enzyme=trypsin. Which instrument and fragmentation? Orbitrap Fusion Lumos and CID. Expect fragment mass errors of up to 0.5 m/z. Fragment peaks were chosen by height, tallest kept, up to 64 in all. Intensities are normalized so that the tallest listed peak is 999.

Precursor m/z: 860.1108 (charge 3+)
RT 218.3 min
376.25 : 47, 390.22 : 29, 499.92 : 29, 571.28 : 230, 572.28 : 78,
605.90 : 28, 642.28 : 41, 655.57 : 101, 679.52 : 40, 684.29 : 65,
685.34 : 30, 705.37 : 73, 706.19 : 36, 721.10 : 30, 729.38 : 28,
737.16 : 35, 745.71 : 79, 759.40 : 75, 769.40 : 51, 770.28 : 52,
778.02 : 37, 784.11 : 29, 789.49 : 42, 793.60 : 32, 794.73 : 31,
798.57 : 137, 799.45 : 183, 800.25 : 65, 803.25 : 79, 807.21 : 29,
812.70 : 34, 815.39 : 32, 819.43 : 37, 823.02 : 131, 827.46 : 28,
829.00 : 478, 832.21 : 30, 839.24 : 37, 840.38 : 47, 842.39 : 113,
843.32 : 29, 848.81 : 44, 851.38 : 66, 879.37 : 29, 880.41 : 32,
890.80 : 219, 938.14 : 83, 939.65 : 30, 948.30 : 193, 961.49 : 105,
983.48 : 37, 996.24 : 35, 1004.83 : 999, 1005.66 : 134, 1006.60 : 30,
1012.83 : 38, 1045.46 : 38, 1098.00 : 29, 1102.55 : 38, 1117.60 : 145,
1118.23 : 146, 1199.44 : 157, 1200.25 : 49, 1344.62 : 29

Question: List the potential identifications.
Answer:
* (tmt)-RLGALEEPDVTGQLADLPEYY: high, 99%

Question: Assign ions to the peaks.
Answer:
- 571.28: y4
- 572.28: y4 isotope
- 655.57: b10++
- 684.29: y5
- 685.34: y5 isotope
- 798.57: b13++
- 799.45: y6
- 800.25: y6 isotope
- 890.80: b15++
- 948.30: b16++
- 983.48: y8
- 1004.83: b17++
- 1117.60: b19++
- 1199.44: b20++